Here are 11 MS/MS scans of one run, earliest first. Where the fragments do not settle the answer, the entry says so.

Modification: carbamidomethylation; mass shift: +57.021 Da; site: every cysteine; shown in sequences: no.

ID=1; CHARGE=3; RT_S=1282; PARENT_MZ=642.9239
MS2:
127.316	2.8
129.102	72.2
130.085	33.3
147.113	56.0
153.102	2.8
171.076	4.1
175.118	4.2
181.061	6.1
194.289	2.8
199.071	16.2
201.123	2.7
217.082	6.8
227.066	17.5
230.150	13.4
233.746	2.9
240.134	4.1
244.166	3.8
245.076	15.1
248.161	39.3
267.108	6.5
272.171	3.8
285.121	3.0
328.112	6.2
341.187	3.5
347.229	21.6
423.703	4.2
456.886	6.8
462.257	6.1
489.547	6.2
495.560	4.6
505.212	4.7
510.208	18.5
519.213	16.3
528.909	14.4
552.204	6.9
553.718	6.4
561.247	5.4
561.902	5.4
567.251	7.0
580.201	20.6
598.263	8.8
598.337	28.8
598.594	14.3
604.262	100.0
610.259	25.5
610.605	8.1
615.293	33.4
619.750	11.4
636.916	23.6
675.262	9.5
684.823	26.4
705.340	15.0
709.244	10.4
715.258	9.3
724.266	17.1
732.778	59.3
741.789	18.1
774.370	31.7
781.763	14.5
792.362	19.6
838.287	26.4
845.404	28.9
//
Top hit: EDTDHEEKAS(ph)NEDVTK 0.95
Theoretical neutral mass: 1925.7528 Da | Precursor mass error: -1.5 ppm | Bond coverage: 6 of 15 | Organism: Homo sapiens | Observed mass: 1925.750 Da | Order not fixed by the main ion series: E1-D2, T3-S10, N11-E12
Peaks accounted for:
y1-H2O 129.102
y1 147.113
y2 248.161
y1-NH3 130.085
y7-H3PO4 774.370
y8-H3PO4 845.404
b7-H2O 838.287
y12-H3PO4++ 684.823
parent-H2O+++ 636.916
y3 347.229
b5-H2O 580.201
b13-H3PO4++ 741.789
b2-H2O 227.066
b9-H2O++ 519.213
b2 245.076
y6 705.340
b13-H2O++ 781.763
y2-H2O 230.150
b11-H3PO4++ 619.750
b6-H2O 709.244
a2 217.082
internal-HE 267.108
b3-H2O 328.112
y4 462.257
internal-VT 201.123

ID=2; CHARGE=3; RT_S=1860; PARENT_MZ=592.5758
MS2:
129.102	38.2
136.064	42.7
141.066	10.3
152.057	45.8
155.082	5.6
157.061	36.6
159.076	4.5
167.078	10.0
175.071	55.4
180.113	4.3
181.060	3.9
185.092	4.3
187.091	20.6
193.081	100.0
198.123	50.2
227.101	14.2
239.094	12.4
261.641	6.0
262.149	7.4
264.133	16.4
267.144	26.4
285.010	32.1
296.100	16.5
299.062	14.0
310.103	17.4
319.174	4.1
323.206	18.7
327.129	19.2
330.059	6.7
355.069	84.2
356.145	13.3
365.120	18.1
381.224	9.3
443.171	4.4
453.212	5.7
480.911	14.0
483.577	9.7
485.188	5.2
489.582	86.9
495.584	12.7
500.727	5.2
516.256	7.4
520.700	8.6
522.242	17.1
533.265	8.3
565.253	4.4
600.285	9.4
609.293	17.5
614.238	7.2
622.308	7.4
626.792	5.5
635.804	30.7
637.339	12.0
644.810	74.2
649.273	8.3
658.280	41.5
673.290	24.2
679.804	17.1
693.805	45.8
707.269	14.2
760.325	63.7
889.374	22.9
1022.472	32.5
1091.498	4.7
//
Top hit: S(ph)KS(ph)PPKSPEEEGAVSS 0.90; else S(ph)KSPPKS(ph)PEEEGAVSS 0.05
Localization is not certain.
Theoretical neutral mass: 1774.7064 Da | Precursor mass error: -0.4 ppm | Bond coverage: 4 of 15 | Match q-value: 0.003 | Organism: Homo sapiens | Observed mass: 1774.706 Da | Order not fixed by the main ion series: S1-K2, S3-E10, E11-G12, A13-V14
Peaks accounted for (first sequence):
y2 193.081
y2-H2O 175.071
b2-H3PO4 198.123
b13-H3PO4++ 693.805
b12-H3PO4++ 658.280
internal-PPK 323.206
b3-H3PO4 365.120
b2 296.100
b12++ 707.269
internal-PEE 356.145
b10++ 614.238
b9-H3PO4++ 500.727
internal-PEEE 485.188
b10-H3PO4++ 565.253

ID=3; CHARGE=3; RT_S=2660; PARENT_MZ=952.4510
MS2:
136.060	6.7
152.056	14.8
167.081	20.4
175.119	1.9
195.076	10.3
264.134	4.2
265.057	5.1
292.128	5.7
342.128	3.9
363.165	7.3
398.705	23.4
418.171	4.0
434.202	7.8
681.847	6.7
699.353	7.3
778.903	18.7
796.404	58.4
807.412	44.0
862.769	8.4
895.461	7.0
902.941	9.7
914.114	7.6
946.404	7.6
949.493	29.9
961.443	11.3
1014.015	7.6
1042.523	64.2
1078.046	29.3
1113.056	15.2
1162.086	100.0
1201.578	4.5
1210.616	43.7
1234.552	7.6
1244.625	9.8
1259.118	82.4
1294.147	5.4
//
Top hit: GNPS(ph)PPAAGEGQRPPPPLCVPGGGGGAPAR 0.90
Theoretical neutral mass: 2854.3334 Da | Precursor mass error: -0.8 ppm | Bond coverage: 11 of 29 | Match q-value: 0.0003 | Organism: Homo sapiens | Observed mass: 2854.331 Da | Order not fixed by the main ion series: G1-S4, P6-A7, G11-R13, P16-V20, G22-A29
Peaks accounted for:
y25++ 1162.086
y22++ 1042.523
y10 796.404
y26++ 1210.616
y20++ 949.493
y23++ 1078.046
y10++ 398.705
y17++ 778.903
y21++ 1014.015
y9 699.353
y15++ 681.847
internal-PS(ph) 265.057
b13-H3PO4 1201.578
y1 175.119

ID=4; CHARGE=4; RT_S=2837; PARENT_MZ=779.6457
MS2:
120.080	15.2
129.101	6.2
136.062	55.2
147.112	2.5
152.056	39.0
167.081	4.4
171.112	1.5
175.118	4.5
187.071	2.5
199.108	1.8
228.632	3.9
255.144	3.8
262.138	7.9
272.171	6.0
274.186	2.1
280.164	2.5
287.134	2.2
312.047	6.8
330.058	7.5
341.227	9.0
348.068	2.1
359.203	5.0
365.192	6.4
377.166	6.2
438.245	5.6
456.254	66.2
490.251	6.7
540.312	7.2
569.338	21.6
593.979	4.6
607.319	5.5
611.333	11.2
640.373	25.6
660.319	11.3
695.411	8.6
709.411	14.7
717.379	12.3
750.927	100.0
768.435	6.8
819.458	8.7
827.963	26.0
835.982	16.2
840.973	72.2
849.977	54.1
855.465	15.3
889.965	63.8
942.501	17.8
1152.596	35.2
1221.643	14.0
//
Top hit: ALRPPHGPPRPGALT(ph)PTPS(ph)LSSQALPSPR 0.90
Theoretical neutral mass: 3114.5529 Da | Precursor mass error: +0.2 ppm | Bond coverage: 13 of 28 | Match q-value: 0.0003 | Organism: Homo sapiens | Observed mass: 3114.554 Da | Order not fixed by the main ion series: A1-R3, P4-R10, P11-L14, T15-T17, P18-L20
Peaks accounted for:
b15-H3PO4++ 750.927
y4 456.254
b17-H2O++ 889.965
b17-H3PO4++ 849.977
y6 640.373
y5 569.338
y9 942.501
y8 855.465
b14++ 709.411
y12++ 660.319
y12-H3PO4++ 611.333
b3 341.227
b10++ 540.312
y7 768.435
y2 272.171
y4-H2O 438.245
y3 359.203
y1 175.118
y4++ 228.632
y2-NH3 255.144
internal-SQA 287.134
internal-PT 199.108
internal-PT-CO 171.112
Probable co-eluting peptide: INHLEYEDQYKDDNFGEGNDGGILDDK [z=4] - y1 147.112, y2 262.138, b3 365.192, y3 377.166, y4 490.251, b5 607.319, y7 717.379

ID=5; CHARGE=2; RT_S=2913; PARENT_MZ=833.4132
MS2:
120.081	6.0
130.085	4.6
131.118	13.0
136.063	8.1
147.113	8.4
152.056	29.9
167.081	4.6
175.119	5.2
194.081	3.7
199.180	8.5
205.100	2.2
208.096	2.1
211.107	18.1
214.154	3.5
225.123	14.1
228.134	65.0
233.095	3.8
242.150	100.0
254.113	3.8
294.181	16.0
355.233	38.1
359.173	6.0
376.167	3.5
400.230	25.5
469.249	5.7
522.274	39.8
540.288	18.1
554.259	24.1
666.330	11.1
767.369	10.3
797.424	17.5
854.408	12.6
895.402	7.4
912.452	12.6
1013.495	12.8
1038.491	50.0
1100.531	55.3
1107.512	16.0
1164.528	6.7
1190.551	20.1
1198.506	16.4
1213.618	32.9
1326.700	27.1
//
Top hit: IQIISTDSAVAS(ph)PQR 0.99
Theoretical neutral mass: 1664.8135 Da | Precursor mass error: -1.0 ppm | Bond coverage: 6 of 14 | Organism: Homo sapiens | Observed mass: 1664.812 Da | Order not fixed by the main ion series: I1-Q2, S5-D7, S8-S12, P13-Q14
Peaks accounted for:
b2 242.150
y11-H3PO4 1100.531
b3 355.233
y12-H3PO4 1213.618
y13-H3PO4 1326.700
y3 400.230
y5-H3PO4 540.288
y8-H3PO4 797.424
y11 1198.506
b2-NH3 225.123
y10-H3PO4 1013.495
y8 895.402
y4-H3PO4 469.249
y1 175.119
a2 214.154

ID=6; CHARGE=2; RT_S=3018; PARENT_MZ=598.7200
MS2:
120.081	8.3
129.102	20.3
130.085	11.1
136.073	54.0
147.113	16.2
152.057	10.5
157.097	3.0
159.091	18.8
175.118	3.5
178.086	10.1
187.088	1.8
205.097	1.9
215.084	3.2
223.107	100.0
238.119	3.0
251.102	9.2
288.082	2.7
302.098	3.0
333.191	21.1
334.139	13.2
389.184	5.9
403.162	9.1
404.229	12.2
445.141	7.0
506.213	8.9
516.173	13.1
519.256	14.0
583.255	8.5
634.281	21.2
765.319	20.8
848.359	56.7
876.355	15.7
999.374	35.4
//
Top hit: SYT(ph)MDDAWK 0.99
Theoretical neutral mass: 1195.4257 Da | Precursor mass error: -0.2 ppm | Bond coverage: 7 of 8 | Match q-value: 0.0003 | Organism: Homo sapiens | Observed mass: 1195.425 Da | Order not fixed by the main ion series: S1-Y2
Peaks accounted for:
a2 223.107
y7-H3PO4 848.359
Y immonium 136.073
y5 634.281
y2 333.191
y6 765.319
y1-H2O 129.102
W immonium 159.091
y1 147.113
y4 519.256
b3-H3PO4 334.139
y3 404.229
y1-NH3 130.085
b2 251.102
y8-H3PO4++ 506.213
internal-DDA 302.098

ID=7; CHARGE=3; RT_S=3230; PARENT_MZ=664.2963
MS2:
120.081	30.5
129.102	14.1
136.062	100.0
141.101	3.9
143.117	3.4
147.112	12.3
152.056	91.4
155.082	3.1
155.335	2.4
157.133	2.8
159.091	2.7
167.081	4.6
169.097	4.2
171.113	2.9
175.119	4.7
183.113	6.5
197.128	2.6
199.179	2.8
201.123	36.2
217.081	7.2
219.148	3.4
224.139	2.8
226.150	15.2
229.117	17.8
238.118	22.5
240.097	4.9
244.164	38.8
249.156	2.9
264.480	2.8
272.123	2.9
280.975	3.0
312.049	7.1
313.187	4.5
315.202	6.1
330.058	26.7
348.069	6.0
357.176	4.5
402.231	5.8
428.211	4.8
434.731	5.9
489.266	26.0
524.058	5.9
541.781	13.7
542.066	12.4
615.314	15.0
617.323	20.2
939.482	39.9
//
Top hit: VEQALSEVAS(ph)S(ph)LQSSAPK 0.35; else VEQALS(ph)EVAS(ph)SLQSSAPK 0.35; else VEQALS(ph)EVASS(ph)LQSSAPK 0.30
Localization is not certain.
Organism: Homo sapiens | Observed mass: 1989.867 Da
Peaks accounted for (first sequence):
y2 244.164
a2 201.123
y5 489.266
y6 617.323
b2 229.117
y1-H2O 129.102
y1 147.112
y3 315.202
y4 402.231
b4 428.211
b3 357.176
internal-QAL 313.187

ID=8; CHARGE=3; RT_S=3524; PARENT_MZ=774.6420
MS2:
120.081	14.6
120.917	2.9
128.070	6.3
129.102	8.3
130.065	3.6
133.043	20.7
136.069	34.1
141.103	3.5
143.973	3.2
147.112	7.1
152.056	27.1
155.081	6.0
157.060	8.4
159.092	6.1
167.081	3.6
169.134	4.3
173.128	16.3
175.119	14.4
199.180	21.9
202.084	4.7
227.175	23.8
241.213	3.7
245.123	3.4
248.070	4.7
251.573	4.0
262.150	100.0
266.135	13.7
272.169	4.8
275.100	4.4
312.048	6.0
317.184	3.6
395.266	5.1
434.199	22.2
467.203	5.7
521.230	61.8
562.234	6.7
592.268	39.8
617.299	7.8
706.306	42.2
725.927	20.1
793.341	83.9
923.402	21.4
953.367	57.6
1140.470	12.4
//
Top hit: GPGSWWTSTES(ph)LCSNASGDSR 0.35; else GPGS(ph)WWTSTESLCSNASGDSR 0.25; else GPGSWWTS(ph)TESLCSNASGDSR 0.15; else GPGSWWTST(ph)ESLCSNASGDSR 0.10; else anything else 0.15
Localization is not certain.
Observed mass: 2320.904 Da
Peaks accounted for (first sequence):
y2 262.150
y8 793.341
y5 521.230
y9 953.367
y7 706.306
y6 592.268
y4 434.199
C(cam) immonium 133.043
y1 175.119
W immonium 159.092
b2 155.081
b5-H2O 467.203
internal-CS 248.070
y2-NH3 245.123

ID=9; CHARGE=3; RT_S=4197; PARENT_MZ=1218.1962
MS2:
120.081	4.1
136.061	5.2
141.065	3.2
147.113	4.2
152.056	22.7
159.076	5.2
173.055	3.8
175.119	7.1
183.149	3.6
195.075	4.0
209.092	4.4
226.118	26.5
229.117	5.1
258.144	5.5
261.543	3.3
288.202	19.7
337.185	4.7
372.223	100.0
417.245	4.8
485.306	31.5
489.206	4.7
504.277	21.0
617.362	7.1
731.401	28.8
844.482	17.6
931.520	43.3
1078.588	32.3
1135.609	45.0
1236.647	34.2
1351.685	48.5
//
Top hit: EGAS(ph)PTSSSNEDSAANGSAETSALDTGFSLNLSELR 0.40; else EGASPTSSSNEDSAANGSAETS(ph)ALDTGFSLNLSELR 0.05; else EGASPTS(ph)SSNEDSAANGSAETSALDTGFSLNLSELR 0.05; else EGASPTSS(ph)SNEDSAANGSAETSALDTGFSLNLSELR 0.05; else anything else 0.45
Localization is not certain.
Observed mass: 3651.567 Da
Peaks accounted for (first sequence):
y12 1351.685
y10 1135.609
y8 931.520
y11 1236.647
y9 1078.588
y6 731.401
y4 504.277
y2 288.202
y7 844.482
y5 617.362
y1 175.119
a2 159.076
internal-LD 229.117
y3 417.245
F immonium 120.081

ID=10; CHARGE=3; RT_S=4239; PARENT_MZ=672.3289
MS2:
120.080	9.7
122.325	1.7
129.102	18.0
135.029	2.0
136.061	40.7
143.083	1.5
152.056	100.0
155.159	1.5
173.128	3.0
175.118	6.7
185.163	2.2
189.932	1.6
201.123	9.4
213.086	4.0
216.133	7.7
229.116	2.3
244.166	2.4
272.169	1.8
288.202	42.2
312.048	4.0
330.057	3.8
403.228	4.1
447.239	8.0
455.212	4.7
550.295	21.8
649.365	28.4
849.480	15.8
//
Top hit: SKPDLESS(ph)LESLVFDLR 0.50; else SKPDLES(ph)SLESLVFDLR 0.40; else anything else 0.10
Localization is not certain.
Organism: Homo sapiens | Observed mass: 2013.965 Da
Peaks accounted for (first sequence):
y2 288.202
y5 649.365
y4 550.295
y7 849.480
F immonium 120.080
b2 216.133
y1 175.118
internal-PDLE 455.212
y3 403.228

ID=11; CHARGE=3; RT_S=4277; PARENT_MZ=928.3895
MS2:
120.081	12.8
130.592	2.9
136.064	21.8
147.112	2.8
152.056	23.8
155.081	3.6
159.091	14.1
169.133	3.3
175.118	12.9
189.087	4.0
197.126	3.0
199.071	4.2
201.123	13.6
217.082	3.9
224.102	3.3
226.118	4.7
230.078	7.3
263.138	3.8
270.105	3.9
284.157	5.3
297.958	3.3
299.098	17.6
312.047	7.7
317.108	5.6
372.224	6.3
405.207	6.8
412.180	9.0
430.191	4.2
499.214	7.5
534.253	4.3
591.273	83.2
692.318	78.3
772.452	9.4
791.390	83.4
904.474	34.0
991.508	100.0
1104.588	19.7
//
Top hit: DNSISPES(ph)DVDTAS(ph)TISLVTGETER 0.25; else DNSISPES(ph)DVDT(ph)ASTISLVTGETER 0.20; else DNSISPESDVDT(ph)AS(ph)TISLVTGETER 0.10; else DNSIS(ph)PESDVDTAS(ph)TISLVTGETER 0.10; else anything else 0.35
Localization is not certain.
Observed mass: 2782.147 Da
Peaks accounted for (first sequence):
y9 991.508
y7 791.390
y5 591.273
y6 692.318
y8 904.474
y10 1104.588
b3-H2O 299.098
internal-SI 201.123
y1 175.118
b4-H2O 412.180
b5-H2O 499.214
b2 230.078
y3 405.207
b3 317.108
y4 534.253
b4 430.191
internal-DT-H2O 199.071
internal-DT-CO 189.087
internal-DT 217.082

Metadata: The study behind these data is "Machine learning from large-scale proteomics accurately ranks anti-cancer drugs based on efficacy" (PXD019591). Taxon: Homo sapiens. The sample: material: cancer cell line. Proteins were cut into peptides with trypsin. Data were collected on Q Exactive Plus.